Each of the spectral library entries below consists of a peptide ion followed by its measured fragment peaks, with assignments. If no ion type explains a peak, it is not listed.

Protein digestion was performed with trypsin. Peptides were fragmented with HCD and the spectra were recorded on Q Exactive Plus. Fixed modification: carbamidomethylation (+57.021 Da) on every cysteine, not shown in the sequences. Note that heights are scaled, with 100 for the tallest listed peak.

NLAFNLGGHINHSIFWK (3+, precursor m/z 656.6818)
147.112 33 y1
159.090 20 imm W
200.138 100 a2
211.106 12 b2-NH3
228.133 51 b2
299.170 19 b3
333.154 9 int(AFN)
333.191 24 y2
480.260 20 y3
648.334 15 y11++
680.379 9 y5
704.872 14 y12++
761.894 11 y13++
762.398 13 y13++ isotope
817.432 10 y6
835.432 18 y14++
870.948 17 y15++
871.447 24 y15++ isotope
931.471 13 y7
1044.552 10 y8
1295.660 12 y11
Confidence: firm, 99%

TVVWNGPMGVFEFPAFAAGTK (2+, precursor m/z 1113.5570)
159.090 26 imm W
173.127 21 a2
201.122 51 b2
258.160 6 int(VW-CO)
286.120 4 int(GPM)
286.153 14 int(VW)
300.190 29 b3
301.126 9 int(WN)
305.180 14 y3
316.164 4 int(FPA)
358.149 6 int(WNG)
376.216 21 y4
385.185 5 int(PMGV)
387.200 6 int(PAFA)
400.197 8 int(VWN)
447.253 24 y5
458.234 4 int(PAFAA)
486.268 11 b4
583.283 5 b5-NH3
594.321 15 y6
600.310 6 b5
639.318 4 b6-H2O
640.303 9 b6-NH3
657.330 7 b6
661.294 4 int(PMGVFE)
665.358 4 y7
744.401 6 y8-H2O
762.409 100 y8
785.386 8 y15++
813.898 5 y16++
891.462 4 y9-H2O
909.476 47 y9
925.415 4 b9-NH3
955.444 5 y18-NH3++
1020.505 6 y10-H2O
1024.484 4 b10-NH3
1038.518 30 y10
1167.576 5 y11-H2O
1185.586 88 y11
1284.653 19 y12
1341.676 35 y13
1472.714 7 y14
1569.767 31 y15
1626.789 38 y16
1723.804 6 y17-NH3
1740.833 17 y17
1926.916 4 y18
Confidence: firm, 99%

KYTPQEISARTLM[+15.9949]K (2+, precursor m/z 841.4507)
129.102 86 y1-H2O
136.074 22 imm Y
147.111 22 y1
292.164 16 b2
355.160 17 int(PQE)
393.212 50 b3
613.348 29 y11-CH4SO++
645.349 19 y11++
645.852 22 y11++ isotope
663.869 17 y12-CH4SO++
664.376 23 y5
695.871 50 y12++
768.388 24 b13++
777.405 50 y13++
809.449 91 p-CH4SO++
832.438 29 p-H2O++
871.533 23 y8-CH4SO
935.528 22 y8
1064.567 15 y9
1225.689 60 y11-CH4SO
1289.688 100 y11
1326.739 19 y12-CH4SO
Confidence: firm, 99%

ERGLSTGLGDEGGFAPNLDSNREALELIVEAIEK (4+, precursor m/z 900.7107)
258.143 10 y2-H2O
262.116 5 int(GGF)
276.154 11 y2
300.153 5 int(VEA)
302.096 6 int(GDE)
389.236 9 y3
440.208 5 int(PNLD)
456.252 9 b4
460.273 16 y4
543.284 7 b5
589.315 15 y5
606.286 7 b13-H2O++
615.285 7 b13++
644.333 8 b6
688.383 23 y6
701.352 28 b7
718.382 11 y19+++
796.429 5 b8-H2O
801.469 15 y7
814.436 34 b8
857.465 13 y15++
871.457 19 b9
914.557 10 y8
914.978 11 y16++
915.473 14 y16++ isotope
968.467 5 b10-H2O
971.522 10 y17++
972.015 14 y17++ isotope
986.482 34 b10
1019.535 5 y18-H2O++
1028.539 12 y18++
1043.595 6 y9
1068.556 10 y19-NH3++
1077.069 100 y19++
1112.585 31 y20++
1115.526 18 b11
1172.549 10 b12
1186.120 10 y21++
1211.558 9 b13-H2O
1214.635 13 y22++
1229.567 38 b13
1243.151 24 y23++
1348.646 7 a14
1376.634 13 b14
1419.674 11 a15
1447.671 24 b15
Confidence: firm, 99%

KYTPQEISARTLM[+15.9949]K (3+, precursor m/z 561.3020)
129.102 100 y1-H2O
130.086 11 y1-NH3
136.075 11 imm Y
147.112 16 y1
198.123 4 int(PQ-CO)
226.118 23 int(PQ)
230.149 6 y2-CH4SO
233.131 5 int(LM[+15.9949]-CO)
237.122 8 b4-NH3++
258.108 5 int(QE)
261.126 4 int(LM[+15.9949])
265.116 6 int(YT)
274.154 6 b2-H2O
275.137 10 b2-NH3
292.165 12 b2
294.147 8 y2
355.160 17 int(PQE)
393.212 8 b3
456.210 5 int(TPQE)
468.269 7 y8++
539.969 7 p-CH4SO+++
555.627 12 p-NH3+++
564.821 4 y10-CH4SO++
588.308 7 y10-NH3++
596.817 8 y10++
613.347 40 y11-CH4SO++
618.317 8 b5
636.345 5 y11-H2O++
645.345 57 y11++
663.870 20 y12-CH4SO++
695.868 23 y12++
730.348 4 b6-NH3
735.416 7 y6
745.398 6 y13-CH4SO++
747.362 12 b6
758.450 16 y7-CH4SO
768.391 6 b13++
777.401 8 y13++
805.432 4 y7-NH3
822.449 24 y7
860.439 4 b7
871.531 10 y8-CH4SO
935.526 13 y8
1000.574 11 y9-CH4SO
1064.569 16 y9
1192.626 6 y10
1225.684 5 y11-CH4SO
1289.691 4 y11
Confidence: firm, 99%